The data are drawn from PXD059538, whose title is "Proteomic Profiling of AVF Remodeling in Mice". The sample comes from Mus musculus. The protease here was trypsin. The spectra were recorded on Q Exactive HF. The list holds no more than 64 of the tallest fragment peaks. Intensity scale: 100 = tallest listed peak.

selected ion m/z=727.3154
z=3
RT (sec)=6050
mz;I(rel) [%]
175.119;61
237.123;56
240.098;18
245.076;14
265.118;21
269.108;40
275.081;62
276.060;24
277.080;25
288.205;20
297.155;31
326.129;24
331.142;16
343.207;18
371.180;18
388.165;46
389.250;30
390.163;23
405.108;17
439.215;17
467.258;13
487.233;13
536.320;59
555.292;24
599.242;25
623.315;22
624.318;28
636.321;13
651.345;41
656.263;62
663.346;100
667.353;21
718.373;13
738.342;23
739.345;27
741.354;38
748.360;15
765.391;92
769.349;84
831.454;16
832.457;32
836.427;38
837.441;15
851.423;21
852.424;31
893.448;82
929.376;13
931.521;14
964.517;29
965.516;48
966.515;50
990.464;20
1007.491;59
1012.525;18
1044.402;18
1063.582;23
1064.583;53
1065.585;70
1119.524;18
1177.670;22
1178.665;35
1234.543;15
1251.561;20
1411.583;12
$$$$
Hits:
#1 MHGLC[Carbamidomethyl]GIC[Carbamidomethyl]DENGANDFTLR (prob. 99%)
Molecular formula: C88H138N28O31S3 | Calculated mass: 2178.9245 Da | Matched intensity: 47% | Source protein: von Willebrand factor (Vwf, Q8CIZ8) | Location: 2081-2099 | Taxon: Mus musculus | Neutral mass: 2178.924 Da
Peaks accounted for:
m/z 175.119: y1
m/z 288.205: y2
m/z 389.250: y3
m/z 536.320: y4
m/z 651.345: y5
m/z 765.391: y6
m/z 836.427: y7
m/z 893.448: y8
m/z 1007.491: y9
m/z 1251.561: y11
m/z 1411.583: y12
m/z 269.108: b2
m/z 326.129: b3
m/z 439.215: b4
m/z 599.242: b5
m/z 656.263: b6
m/z 769.349: b7
m/z 929.376: b8
m/z 1044.402: b9
m/z 748.360: y6-NH3
m/z 990.464: y9-NH3
m/z 1234.543: y11-NH3
m/z 741.354: a7
m/z 245.076: internal DE
m/z 331.142: internal GLC[Carbamidomethyl]
m/z 388.165: internal GLC[Carbamidomethyl]G
m/z 405.108: internal C[Carbamidomethyl]DE